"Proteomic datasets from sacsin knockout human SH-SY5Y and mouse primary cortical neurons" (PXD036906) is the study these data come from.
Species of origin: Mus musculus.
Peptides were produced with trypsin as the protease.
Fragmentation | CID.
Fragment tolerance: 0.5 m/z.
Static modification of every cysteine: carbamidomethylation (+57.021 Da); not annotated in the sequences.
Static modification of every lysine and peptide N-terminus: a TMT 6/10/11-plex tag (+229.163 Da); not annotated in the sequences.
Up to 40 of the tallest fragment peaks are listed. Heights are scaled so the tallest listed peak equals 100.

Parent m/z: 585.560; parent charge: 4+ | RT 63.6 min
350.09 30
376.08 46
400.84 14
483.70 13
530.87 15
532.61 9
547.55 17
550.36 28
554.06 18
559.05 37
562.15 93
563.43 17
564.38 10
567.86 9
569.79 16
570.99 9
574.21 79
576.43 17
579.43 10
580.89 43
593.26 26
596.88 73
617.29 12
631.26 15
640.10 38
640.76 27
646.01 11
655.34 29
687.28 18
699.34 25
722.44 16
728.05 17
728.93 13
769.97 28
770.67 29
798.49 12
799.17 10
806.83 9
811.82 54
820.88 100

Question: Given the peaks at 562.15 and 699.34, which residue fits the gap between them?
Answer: The spacing comes out at 137.19. That corresponds to histidine (H), residue mass 137.06.

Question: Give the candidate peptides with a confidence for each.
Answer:
1. RTGFSTSPESPYTHWK (prob. 0.99)

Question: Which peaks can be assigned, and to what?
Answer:
b_13++	820.88
y_2	562.15
y_7++	574.21
b_9++	596.88
b_13-H2O++	811.82
y_1	376.08
prec-H2O++++	580.89
b_10++	640.10
y_3++	350.09
y_12+++	550.36
y_3	699.34
y_9++	687.28
y_6++	530.87
y_4++	400.84
b_7++	483.70

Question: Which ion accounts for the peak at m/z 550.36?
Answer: m/z 550.36 is identified as y_12+++, representing the last 12 residues (STSPESPYTHWK), charge 3+.